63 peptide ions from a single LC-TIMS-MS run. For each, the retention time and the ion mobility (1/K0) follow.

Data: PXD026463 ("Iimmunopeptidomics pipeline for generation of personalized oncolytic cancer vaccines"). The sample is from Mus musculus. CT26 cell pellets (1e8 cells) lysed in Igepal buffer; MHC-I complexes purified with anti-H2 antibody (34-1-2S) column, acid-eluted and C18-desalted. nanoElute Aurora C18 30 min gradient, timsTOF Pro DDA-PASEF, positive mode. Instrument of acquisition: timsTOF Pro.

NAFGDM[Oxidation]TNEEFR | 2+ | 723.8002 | 15.5 min | 1.026
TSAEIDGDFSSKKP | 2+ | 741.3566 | 12.7 min | 1.053
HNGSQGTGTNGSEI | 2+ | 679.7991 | 3.8 min | 0.949
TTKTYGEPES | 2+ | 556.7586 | 8.6 min | 0.874
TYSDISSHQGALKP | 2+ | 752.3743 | 12.9 min | 1.055
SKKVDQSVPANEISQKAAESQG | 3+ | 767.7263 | 11.8 min | 0.958
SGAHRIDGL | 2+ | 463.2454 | 9.7 min | 0.815
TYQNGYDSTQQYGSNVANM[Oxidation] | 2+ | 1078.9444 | 16.0 min | 1.208
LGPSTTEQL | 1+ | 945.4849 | 17.3 min | 1.186
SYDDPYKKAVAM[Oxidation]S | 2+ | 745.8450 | 12.8 min | 1.054
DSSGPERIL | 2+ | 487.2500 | 16.3 min | 0.827
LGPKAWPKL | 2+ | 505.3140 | 17.6 min | 0.869
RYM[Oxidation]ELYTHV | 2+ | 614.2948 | 12.9 min | 0.991
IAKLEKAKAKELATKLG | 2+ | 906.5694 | 11.5 min | 1.251
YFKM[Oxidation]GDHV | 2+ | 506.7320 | 3.4 min | 0.873
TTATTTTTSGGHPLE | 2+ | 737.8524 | 10.4 min | 1.028
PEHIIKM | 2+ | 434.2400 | 16.1 min | 0.790
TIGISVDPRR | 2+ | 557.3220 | 14.0 min | 0.929
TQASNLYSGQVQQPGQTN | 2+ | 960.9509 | 16.1 min | 1.167
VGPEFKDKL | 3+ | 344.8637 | 13.8 min | 0.731
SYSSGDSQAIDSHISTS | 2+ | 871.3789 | 14.5 min | 1.105
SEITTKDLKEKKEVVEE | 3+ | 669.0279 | 11.5 min | 0.947
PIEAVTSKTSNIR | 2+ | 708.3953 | 15.7 min | 1.070
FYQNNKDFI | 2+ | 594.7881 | 17.4 min | 0.909
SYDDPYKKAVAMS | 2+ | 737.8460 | 15.1 min | 1.079
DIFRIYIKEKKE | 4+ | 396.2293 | 16.2 min | 0.719
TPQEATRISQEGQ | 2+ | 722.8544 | 10.6 min | 1.004
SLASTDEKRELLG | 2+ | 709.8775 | 12.2 min | 1.070
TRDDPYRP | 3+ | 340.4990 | 4.4 min | 0.692
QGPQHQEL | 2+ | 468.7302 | 3.8 min | 0.822
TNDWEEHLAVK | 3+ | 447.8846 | 15.6 min | 0.758
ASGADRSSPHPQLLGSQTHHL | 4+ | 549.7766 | 11.6 min | 0.888
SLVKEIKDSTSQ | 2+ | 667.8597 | 12.9 min | 1.020
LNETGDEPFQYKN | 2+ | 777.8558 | 15.9 min | 1.053
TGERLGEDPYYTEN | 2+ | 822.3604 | 15.8 min | 1.074
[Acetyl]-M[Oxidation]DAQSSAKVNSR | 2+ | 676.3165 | 9.1 min | 1.029
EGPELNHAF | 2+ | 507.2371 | 16.2 min | 0.837
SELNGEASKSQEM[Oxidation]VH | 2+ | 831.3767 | 9.6 min | 1.178
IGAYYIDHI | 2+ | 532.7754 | 20.7 min | 0.902
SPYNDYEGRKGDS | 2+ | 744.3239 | 9.4 min | 1.017
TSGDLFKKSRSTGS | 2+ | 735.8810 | 8.8 min | 1.057
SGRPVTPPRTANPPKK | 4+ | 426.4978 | 3.6 min | 0.828
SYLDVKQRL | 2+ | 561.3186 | 15.1 min | 0.938
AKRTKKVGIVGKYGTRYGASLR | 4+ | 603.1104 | 9.6 min | 0.922
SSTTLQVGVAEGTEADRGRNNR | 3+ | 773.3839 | 12.1 min | 1.033
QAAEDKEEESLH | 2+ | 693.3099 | 9.6 min | 1.044
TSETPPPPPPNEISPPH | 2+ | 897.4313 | 16.3 min | 1.123
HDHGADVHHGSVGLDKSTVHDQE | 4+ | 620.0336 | 9.3 min | 0.910
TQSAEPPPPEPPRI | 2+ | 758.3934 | 16.5 min | 1.053
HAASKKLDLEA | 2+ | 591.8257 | 9.1 min | 0.964
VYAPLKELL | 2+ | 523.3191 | 24.3 min | 0.912
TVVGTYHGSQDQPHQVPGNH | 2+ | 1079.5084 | 9.9 min | 1.264
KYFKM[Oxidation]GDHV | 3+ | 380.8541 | 3.4 min | 0.740
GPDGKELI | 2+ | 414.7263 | 16.5 min | 0.794
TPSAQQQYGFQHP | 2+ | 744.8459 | 14.1 min | 1.032
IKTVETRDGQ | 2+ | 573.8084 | 15.0 min | 0.898
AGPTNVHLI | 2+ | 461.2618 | 16.5 min | 0.833
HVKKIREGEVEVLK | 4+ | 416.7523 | 9.5 min | 0.808
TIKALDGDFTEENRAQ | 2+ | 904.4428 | 15.9 min | 1.142
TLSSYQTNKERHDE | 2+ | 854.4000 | 3.1 min | 1.129
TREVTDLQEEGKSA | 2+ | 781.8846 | 10.8 min | 1.061
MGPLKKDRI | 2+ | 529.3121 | 9.5 min | 0.911
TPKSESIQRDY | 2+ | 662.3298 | 9.7 min | 0.983